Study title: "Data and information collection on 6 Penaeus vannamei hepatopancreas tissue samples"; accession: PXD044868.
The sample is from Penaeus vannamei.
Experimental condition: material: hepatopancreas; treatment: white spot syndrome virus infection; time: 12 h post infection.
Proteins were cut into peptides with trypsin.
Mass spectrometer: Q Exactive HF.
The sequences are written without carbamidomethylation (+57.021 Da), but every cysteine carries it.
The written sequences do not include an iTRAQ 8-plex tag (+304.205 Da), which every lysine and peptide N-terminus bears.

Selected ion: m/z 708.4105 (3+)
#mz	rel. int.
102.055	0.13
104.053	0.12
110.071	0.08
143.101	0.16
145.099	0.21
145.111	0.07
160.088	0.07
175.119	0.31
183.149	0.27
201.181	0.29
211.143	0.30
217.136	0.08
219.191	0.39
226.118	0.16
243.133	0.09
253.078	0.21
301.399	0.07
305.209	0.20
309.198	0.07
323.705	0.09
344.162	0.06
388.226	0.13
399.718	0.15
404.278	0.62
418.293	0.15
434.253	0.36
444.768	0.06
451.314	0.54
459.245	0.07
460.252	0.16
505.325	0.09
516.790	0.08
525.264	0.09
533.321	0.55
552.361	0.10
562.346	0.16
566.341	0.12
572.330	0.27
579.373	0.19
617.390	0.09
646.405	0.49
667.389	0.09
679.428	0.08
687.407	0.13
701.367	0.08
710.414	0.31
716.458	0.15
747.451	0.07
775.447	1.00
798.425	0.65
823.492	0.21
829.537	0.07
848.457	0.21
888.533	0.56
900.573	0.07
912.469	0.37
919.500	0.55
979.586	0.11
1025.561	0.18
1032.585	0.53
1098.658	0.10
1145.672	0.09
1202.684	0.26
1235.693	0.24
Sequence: EVIELPLLNPELFHR - confident, 99%
PTMs: only the fixed ones | Formula: C92[13C]7H159N24[15N]O26 | Calculated mass: 2122.2093 Da | Precursor mass error: +0.2 ppm | Bonds covered: 12 of 14 | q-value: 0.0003 | Residues the ladder does not order: P6-L7, F13-H14
Fragment assignments:
102.06	Imm-E
110.07	Imm-H
175.12	y1
399.72	y6++
434.25	b1
459.25	y3
505.33	a2
533.32	b2
572.33	y4
646.41	b3
701.37	y5
747.45	a4
775.45	b4
798.43	y6
888.53	b5
912.47	y7
1025.56	y8
1098.66	b7
1235.69	y10
Another precursor seems to contribute: VLESDALIGVIMQK, charge 3, m/z 708.76; its peaks: y1 451.31, y2 579.37, y3 710.41, b6 919.50, y6 979.59, b7 1032.59, b8 1145.67, b9 1202.68